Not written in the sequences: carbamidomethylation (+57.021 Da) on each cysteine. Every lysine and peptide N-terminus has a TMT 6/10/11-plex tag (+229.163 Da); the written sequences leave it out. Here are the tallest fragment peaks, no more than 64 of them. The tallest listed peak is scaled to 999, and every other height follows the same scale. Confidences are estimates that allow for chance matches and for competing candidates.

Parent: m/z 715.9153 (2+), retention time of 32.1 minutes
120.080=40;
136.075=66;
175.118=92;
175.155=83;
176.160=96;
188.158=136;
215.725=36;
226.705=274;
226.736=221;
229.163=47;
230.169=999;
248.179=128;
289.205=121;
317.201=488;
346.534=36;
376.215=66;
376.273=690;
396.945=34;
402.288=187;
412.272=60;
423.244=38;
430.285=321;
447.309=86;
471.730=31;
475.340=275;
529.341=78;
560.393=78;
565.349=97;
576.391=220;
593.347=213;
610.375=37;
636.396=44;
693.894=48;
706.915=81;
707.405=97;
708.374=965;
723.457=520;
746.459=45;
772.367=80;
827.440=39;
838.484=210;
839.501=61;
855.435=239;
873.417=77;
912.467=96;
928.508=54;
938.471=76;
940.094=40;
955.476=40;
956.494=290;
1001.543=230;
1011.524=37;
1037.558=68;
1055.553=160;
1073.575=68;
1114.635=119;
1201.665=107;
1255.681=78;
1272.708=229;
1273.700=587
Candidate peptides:
#1 SIYDFTVK (0.80)
#2 SLYDFTVK (0.20)
The I/L forms fit the peaks equally well.
Measured neutral mass: 1429.816 Da
What each peak is for the first candidate: 230.17 is whole tag | 708.37 is b4 | 376.27 is y1 | 723.46 is y4 | 317.20 is b1 | 430.29 is b2 | 956.49 is b6 | 475.34 is y2 | 855.44 is b5 | 1001.54 is y6 | 576.39 is y3 | 593.35 is b3 | 838.48 is y5 | 402.29 is a2 | 1055.55 is b7 | 289.21 is a1 | 1114.64 is y7 | 565.35 is a3 | 707.41 is p-NH3++ | 706.92 is p-H2O++ | 938.47 is b6-H2O | 1037.56 is b7-H2O | 136.08 is immonium Y | 839.50 is y5 isotope | 412.27 is b2-H2O | 120.08 is immonium F | 827.44 is a5

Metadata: The biological material was derived from Arabidopsis thaliana. The sample: material: whole seedlings. Enzyme used for proteolysis: trypsin. The mass spectrometer used was Q Exactive, with HCD as the fragmentation method.